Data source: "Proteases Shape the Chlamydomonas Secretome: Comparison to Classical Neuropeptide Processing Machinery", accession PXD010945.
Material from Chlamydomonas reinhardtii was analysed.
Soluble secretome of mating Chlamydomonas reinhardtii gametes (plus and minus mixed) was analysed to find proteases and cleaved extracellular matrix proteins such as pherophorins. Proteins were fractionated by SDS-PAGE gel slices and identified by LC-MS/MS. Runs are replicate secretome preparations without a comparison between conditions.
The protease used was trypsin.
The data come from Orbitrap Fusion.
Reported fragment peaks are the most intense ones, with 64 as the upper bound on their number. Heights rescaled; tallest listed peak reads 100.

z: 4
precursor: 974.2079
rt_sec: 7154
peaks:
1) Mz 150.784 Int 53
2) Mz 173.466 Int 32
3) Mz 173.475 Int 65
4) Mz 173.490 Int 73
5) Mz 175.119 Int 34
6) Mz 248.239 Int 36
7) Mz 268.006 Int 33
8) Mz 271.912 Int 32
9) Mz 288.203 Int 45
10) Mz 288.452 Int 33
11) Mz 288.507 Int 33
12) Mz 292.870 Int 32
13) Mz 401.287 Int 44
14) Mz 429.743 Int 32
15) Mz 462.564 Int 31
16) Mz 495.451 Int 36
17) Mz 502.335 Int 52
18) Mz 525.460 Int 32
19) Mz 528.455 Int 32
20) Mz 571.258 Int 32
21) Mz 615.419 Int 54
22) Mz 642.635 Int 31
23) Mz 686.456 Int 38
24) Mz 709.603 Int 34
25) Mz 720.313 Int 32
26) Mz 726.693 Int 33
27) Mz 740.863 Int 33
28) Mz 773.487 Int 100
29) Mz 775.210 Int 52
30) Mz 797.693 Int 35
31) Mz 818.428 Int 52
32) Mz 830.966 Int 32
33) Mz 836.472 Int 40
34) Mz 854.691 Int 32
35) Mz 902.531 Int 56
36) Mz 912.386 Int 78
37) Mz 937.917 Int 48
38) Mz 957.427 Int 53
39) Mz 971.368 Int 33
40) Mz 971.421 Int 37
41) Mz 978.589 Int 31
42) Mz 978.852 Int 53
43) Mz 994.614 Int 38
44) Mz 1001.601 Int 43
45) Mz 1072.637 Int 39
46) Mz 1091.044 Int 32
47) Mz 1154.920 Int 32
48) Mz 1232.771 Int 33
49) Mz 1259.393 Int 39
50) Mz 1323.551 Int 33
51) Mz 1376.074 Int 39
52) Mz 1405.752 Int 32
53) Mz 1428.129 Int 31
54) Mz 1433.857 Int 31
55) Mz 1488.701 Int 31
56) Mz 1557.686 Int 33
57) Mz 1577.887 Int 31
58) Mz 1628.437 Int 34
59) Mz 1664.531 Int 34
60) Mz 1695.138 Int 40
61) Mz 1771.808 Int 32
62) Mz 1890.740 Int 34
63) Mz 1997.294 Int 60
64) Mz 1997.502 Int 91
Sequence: EGAESDEEQEEEADPQVVAQHEAATAAAVESALTLIR, very likely
Molecular formula: C161H257N45O67
Intensity explained: 21%
Bond coverage: 11 of 36
Protein's organism: Chlamydomonas reinhardtii
Observed mass: 3892.802 Da
Residues the ladder does not order: E1-A26
Explained peaks: 175.119: y1+ | 288.203: y2+ | 401.287: y3+ | 502.335: y4+ | 615.419: y5+ | 686.456: y6+ | 773.487: y7+ | 902.531: y8+ | 1001.601: y9+ | 1072.637: y10+ | 1376.074: b26++